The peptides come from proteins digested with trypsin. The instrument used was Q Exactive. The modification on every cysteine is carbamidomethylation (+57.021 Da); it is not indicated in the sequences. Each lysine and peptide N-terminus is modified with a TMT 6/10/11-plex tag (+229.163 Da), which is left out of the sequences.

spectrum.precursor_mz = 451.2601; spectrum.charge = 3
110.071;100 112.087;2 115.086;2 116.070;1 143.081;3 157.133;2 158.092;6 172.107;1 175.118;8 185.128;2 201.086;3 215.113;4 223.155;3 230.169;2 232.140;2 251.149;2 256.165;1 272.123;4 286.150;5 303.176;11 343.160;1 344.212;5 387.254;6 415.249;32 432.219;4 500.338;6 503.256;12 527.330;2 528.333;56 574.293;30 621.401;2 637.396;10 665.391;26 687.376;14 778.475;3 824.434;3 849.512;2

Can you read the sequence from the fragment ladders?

Taking the precursor at m/z 451.2601 with its charge of 3+, we get a neutral mass of 1350.758 Da.

y series, read from the C-terminus, beginning at water plus a proton (19.018):
y1 175.118: +156.100 = R
y2 232.140: +57.022 = G
y3 303.176: +71.036 = A
y4 432.219: +129.043 = E
y5 503.256: +71.037 = A
y6 574.293: +71.037 = A
y7 687.376: +113.083 = L/I
y8 824.434: +137.058 = H
End of the y ladder to MH+: 527.33 = a gap (residues unknown)

In the b series, reading runs from the N-terminus and begins at a proton (1.007):
b1 344.212: +343.205 = N with the terminal +229.16
b2 415.249: +71.037 = A
b3 528.333: +113.084 = L/I
b4 665.391: +137.058 = H
b5 778.475: +113.084 = L/I
b6 849.512: +71.037 = A

The matched peptide is NALHLAAEAGR, calculated mass 1350.757 Da. Caveat: nothing in these steps tells L from I.

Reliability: 99%
Peak annotations:
- y1, 175.118
- y2, 232.140
- y3, 303.176
- y4, 432.219
- y5, 503.256
- y6, 574.293
- y7, 687.376
- y8, 824.434
- b1, 344.212
- b2, 415.249
- b3, 528.333
- b4, 665.391
- b5, 778.475
- b6, 849.512
- y1-17, 158.092
- y2-17, 215.113
- y3-17, 286.150
- a2, 387.254
- a3, 500.338
- a4, 637.396
- internal AA-28, 115.086
- internal AA, 143.081
- internal AL-28, 157.133
- internal AL, 185.128
- internal AE, 201.086
- internal LH-28, 223.155
- internal LH, 251.149
- internal LAA, 256.165
- internal AAE, 272.123
- internal AAEA, 343.160
- imm(H), 110.071
- imm(R-17), 112.087
- cleaved tag, 230.169